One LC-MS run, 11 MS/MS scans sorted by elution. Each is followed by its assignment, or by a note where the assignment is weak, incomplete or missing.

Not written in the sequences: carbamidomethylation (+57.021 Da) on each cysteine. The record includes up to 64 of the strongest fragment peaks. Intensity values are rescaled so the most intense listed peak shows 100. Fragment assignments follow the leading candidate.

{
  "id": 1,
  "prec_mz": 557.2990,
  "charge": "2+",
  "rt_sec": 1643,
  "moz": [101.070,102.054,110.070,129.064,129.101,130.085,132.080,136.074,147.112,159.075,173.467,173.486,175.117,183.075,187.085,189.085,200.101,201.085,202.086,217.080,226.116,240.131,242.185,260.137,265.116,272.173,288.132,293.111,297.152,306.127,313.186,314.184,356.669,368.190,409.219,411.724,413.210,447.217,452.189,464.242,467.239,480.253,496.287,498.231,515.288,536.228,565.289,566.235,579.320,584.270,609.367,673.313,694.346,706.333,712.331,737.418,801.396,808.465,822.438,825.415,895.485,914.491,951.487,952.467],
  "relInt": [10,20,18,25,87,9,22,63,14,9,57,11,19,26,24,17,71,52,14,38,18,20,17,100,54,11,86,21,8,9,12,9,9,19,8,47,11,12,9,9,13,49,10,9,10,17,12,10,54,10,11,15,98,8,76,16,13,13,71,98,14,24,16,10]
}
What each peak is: 101.070 is immonium Q, 102.054 is immonium E, 183.075 is b2-NH3+, 200.101 is b2+, 201.085 is y2-H2O+, 306.127 is y3+, 313.186 is b3+, 673.313 is y7+, 737.418 is b7+, 801.396 is y8+, 808.465 is b8+, 895.485 is b9+, 914.491 is y9+
Assignment: AQLKPQAASEA (probable)
Looks chimeric with: YEKDVAAYR (2+, m/z 557.78): 175.117 is y1+, 293.111 is b2+, 409.219 is y3+, 480.253 is y4+, 536.228 is b4+, 579.320 is y5+, 694.346 is y6+, 706.333 is b6+, 822.438 is y7+, 951.487 is y8+

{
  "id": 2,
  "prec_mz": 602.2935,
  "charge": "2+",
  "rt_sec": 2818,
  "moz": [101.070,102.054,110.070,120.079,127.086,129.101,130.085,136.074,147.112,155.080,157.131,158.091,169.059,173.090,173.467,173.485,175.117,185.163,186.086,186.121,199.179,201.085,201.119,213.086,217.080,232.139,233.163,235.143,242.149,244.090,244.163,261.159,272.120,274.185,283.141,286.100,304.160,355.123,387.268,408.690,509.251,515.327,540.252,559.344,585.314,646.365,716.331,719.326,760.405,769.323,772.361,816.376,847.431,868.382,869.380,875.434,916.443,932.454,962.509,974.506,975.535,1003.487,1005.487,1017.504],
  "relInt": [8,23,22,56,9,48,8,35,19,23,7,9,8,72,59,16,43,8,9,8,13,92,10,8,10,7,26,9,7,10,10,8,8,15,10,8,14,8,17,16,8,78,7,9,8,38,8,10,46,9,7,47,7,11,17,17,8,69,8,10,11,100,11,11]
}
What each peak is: 102.054 is immonium E, 158.091 is y1-NH3+, 173.090 is a2+, 175.117 is y1+, 201.085 is b2+, 242.149 is GAL internal, 244.090 is AGD internal, 272.120 is b3+, 274.185 is y2+, 387.268 is y3+, 515.327 is y5+, 646.365 is y6+, 760.405 is y7+, 875.434 is y8+, 932.454 is y9+, 1003.487 is y10+
Assignment: AEAGDNMGALVR (secure)

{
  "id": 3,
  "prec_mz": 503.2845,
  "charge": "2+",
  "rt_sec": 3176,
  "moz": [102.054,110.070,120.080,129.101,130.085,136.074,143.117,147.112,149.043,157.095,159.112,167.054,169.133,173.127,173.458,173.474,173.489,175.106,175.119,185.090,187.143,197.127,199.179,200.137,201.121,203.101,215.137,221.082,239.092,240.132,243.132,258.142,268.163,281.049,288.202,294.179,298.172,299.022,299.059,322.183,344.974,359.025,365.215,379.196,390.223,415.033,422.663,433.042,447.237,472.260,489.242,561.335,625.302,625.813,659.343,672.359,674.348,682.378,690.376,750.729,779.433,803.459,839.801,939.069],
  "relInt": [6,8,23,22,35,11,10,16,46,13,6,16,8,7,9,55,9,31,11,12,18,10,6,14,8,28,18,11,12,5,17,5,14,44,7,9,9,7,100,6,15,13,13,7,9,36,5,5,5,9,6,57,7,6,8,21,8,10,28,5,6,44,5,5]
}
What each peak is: 102.054 is immonium E, 120.080 is immonium F, 129.101 is y1-H2O+, 130.085 is y1-NH3+, 147.112 is y1+, 175.106 is a2+, 185.090 is b2-H2O+, 203.101 is b2+, 268.163 is PVA internal, 294.179 is y2+, 298.172 is b3-H2O+, 365.215 is y3+, 561.335 is y5+, 672.359 is y6-H2O+, 690.376 is y6+, 803.459 is y7+
Assignment: TTIEPVAFK (secure)

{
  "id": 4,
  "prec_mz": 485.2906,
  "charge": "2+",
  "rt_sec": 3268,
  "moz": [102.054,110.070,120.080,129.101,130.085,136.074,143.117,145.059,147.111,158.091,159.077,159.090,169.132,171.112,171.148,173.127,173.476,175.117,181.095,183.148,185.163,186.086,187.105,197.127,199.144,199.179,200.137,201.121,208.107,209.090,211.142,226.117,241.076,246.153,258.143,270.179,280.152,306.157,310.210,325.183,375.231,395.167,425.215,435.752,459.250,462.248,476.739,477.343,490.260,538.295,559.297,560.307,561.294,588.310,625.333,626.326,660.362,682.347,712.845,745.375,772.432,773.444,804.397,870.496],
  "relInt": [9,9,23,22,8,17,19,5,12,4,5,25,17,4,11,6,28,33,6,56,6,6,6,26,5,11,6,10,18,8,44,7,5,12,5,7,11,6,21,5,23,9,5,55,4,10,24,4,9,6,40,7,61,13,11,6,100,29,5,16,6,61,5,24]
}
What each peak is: 143.117 is VA-CO internal, 158.091 is y1-NH3+, 169.132 is a2+, 171.112 is VA internal, 173.127 is SL-CO internal, 175.117 is y1+, 183.148 is PL-CO internal, 197.127 is b2+, 201.121 is SL internal, 211.142 is PL internal, 310.210 is b3+, 375.231 is y3+, 435.752 is y8++, 490.260 is y4+, 561.294 is y5+, 660.362 is y6+, 773.444 is y7+, 870.496 is y8+
Assignment: VPLVADSLR (secure)

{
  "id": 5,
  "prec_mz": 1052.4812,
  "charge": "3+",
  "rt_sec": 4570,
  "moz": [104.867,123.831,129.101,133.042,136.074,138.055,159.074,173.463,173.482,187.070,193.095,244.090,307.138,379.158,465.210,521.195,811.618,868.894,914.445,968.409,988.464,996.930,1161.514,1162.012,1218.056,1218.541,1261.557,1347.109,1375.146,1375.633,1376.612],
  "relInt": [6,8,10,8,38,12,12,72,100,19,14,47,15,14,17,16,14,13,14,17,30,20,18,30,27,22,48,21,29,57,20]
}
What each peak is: 129.101 is y1-H2O+, 133.042 is immonium C(cam), 136.074 is immonium Y, 159.074 is a2+, 187.070 is b2+, 244.090 is b3+, 307.138 is y2+, 465.210 is y4+, 521.195 is b6+, 968.409 is y17++, 996.930 is y18++, 1161.514 is y21++, 1162.012 is y21++ isotope, 1218.056 is y22++, 1261.557 is y23++, 1375.146 is y26++
Assignment: DAGYGGLSLSIEGPSKVDINTEDQEDGTCK (probable)

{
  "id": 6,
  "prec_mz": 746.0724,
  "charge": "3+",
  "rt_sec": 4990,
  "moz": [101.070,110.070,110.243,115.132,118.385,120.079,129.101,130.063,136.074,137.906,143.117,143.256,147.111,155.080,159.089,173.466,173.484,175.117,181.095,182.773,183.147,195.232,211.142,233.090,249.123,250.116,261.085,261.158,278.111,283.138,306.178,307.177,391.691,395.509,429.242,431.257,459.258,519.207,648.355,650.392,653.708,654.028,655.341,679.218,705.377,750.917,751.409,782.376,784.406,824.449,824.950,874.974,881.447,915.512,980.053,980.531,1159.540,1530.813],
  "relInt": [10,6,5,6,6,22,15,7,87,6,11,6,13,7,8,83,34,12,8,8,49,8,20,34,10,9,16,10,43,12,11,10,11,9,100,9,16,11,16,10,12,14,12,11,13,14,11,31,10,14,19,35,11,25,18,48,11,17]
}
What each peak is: 101.070 is immonium Q, 120.079 is immonium F, 129.101 is y1-H2O+, 136.074 is immonium Y, 147.111 is y1+, 250.116 is a2+, 261.085 is b2-NH3+, 278.111 is b2+, 283.138 is PGQ internal, 429.242 is y4+, 459.258 is PLTF internal, 705.377 is y6+, 750.917 is y13++, 824.449 is y14++, 824.950 is y14++ isotope, 874.974 is y15++, 915.512 is y8+, 980.053 is y17++
Assignment: YNPLTFIQTDKPIYIPGQK (probable)

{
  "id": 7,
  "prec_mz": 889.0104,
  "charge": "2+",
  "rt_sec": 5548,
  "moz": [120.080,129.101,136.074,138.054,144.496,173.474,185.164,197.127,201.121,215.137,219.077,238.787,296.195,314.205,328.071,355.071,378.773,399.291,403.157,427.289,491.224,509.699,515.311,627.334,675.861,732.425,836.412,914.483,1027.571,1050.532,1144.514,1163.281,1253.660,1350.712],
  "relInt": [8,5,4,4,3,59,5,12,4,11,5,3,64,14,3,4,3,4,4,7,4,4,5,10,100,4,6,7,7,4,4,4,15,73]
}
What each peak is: 129.101 is y1-H2O+, 197.127 is b2-H2O+, 201.121 is TV internal, 215.137 is b2+, 296.195 is b3-H2O+, 314.205 is b3+, 399.291 is a4+, 427.289 is b4+, 515.311 is y5+, 627.334 is y12++, 675.861 is y13++, 732.425 is b7-H2O+, 914.483 is y9+, 1027.571 is y10+, 1253.660 is y12+, 1350.712 is y13+
Assignment: LTVLPPELGNLDLTGPK (probable)

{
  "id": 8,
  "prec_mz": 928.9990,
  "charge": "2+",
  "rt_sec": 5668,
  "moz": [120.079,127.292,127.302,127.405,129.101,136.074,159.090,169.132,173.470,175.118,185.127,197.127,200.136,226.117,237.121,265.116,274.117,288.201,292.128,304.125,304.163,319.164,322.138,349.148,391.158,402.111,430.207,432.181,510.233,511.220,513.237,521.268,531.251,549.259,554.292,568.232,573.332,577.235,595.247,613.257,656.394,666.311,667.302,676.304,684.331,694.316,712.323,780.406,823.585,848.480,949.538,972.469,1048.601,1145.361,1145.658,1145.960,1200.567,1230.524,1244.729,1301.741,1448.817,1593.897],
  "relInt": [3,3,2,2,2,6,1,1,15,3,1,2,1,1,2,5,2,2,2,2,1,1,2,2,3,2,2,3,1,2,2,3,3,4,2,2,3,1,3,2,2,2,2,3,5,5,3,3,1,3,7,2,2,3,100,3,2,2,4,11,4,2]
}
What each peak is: 120.079 is immonium F, 136.074 is immonium Y, 169.132 is VP-CO internal, 175.118 is y1+, 197.127 is VP internal, 237.121 is a2+, 265.116 is b2+, 274.117 is GSF-H2O internal, 288.201 is y2+, 292.128 is GSF internal, 304.125 is b3-H2O+, 304.163 is FGV internal, 322.138 is b3+, 349.148 is FSN internal, 391.158 is b4-H2O+, 573.332 is y10++, 595.247 is b6-H2O+, 613.257 is b6+, 684.331 is a7+, 694.316 is b7-H2O+, 712.323 is b7+, 949.538 is y8+, 1048.601 is y9+, 1145.658 is y10+, 1244.729 is y11+, 1301.741 is y12+, 1448.817 is y13+
Assignment: YTGSFGVPVTFSNVLLR (secure)

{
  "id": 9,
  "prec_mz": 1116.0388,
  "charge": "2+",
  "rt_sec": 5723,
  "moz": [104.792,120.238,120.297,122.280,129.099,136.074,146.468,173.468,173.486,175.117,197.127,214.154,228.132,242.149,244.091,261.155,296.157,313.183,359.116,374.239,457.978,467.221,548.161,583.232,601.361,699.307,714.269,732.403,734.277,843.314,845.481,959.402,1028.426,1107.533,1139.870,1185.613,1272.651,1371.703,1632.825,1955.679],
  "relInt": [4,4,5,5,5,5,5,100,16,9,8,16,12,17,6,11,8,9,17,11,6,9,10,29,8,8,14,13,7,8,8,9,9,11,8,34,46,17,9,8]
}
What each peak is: 214.154 is a2+, 228.132 is NI internal, 242.149 is b2+, 244.091 is NE internal, 261.155 is y2+, 296.157 is b3-NH3+, 313.183 is b3+, 359.116 is AGDD internal, 374.239 is y3+, 467.221 is b5-H2O+, 583.232 is b6-NH3+, 601.361 is y5+, 699.307 is PNELMN internal, 714.269 is b7-NH3+, 732.403 is y6+, 843.314 is b8-NH3+, 845.481 is y7+, 959.402 is b9+, 1028.426 is b10-H2O+, 1107.533 is precursor-NH3++, 1185.613 is y10+, 1272.651 is y11+, 1371.703 is y12+
Assignment: QLAGDDMEVSPNELMNILNK (secure)

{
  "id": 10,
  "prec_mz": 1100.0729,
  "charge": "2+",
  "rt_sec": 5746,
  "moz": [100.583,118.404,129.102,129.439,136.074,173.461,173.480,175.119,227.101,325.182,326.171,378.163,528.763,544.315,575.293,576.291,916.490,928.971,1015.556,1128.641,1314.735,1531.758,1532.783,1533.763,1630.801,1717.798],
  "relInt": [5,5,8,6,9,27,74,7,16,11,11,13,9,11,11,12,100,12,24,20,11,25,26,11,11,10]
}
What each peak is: 175.119 is y1+, 227.101 is PE internal, 325.182 is b4-H2O+, 544.315 is y5+, 916.490 is y8+, 928.971 is y16++, 1015.556 is y9+, 1128.641 is y10+, 1314.735 is y11+, 1531.758 is y13+
Assignment: IASAPEVGCWLVPFQAVAQR (probable)

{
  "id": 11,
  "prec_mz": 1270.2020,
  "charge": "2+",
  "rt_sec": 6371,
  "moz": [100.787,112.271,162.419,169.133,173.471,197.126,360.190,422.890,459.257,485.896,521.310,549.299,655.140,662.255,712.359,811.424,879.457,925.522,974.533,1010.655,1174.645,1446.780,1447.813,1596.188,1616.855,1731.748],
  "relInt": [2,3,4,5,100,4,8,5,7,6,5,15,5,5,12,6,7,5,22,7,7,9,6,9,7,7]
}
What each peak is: 360.190 is PVY internal, 459.257 is PVYV internal, 549.299 is b5+, 712.359 is b6+, 811.424 is b7+, 974.533 is y8+, 1174.645 is y10+
Assignment: (-17.03)-QQIPVYVIGIGDVSLPQLNYIAR (uncertain)

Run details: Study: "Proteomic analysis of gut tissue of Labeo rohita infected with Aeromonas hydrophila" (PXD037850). organism=Labeo rohita. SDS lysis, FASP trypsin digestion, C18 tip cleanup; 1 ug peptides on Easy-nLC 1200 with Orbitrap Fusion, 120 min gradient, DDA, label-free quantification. Proteins were subjected to digestion with trypsin. Acquisition details: instrument Orbitrap Fusion, fragmentation HCD.